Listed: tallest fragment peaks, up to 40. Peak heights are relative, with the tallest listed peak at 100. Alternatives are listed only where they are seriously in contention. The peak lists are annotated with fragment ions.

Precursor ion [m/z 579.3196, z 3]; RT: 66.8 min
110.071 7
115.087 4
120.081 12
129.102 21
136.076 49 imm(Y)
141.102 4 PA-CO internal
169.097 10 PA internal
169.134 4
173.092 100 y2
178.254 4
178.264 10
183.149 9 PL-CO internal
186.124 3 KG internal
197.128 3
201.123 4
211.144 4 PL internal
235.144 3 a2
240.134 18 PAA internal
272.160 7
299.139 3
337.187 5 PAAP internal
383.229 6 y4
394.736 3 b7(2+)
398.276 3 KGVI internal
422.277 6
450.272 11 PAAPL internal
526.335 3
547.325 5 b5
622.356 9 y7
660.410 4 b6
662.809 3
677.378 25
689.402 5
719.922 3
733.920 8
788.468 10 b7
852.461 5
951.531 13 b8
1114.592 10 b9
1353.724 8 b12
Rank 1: YVKGVIQYYPAAPLPG
Confidence: fairly confident
PTMs: none
Mass error: +1.4 ppm
Cleavages seen: 7 of 15
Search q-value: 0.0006
Source protein: Galactokinase (GALK1, P51570)
Protein positions: 109-124
Neutral mass: 1734.937 Da
Residues the ladder does not order: Y1-V5, P10-A12, P13-L14, P15-G16

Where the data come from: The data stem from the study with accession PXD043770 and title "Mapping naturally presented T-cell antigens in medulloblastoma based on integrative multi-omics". The specimen is from Homo sapiens. Sample details: material: brain tumor tissue; clinical group: medulloblastoma; extract: HLA class II immunoprecipitation (Tü39 and L243). No protease was added before measurement. Spectra were acquired by HCD fragmentation; the instrument was Orbitrap Fusion Lumos.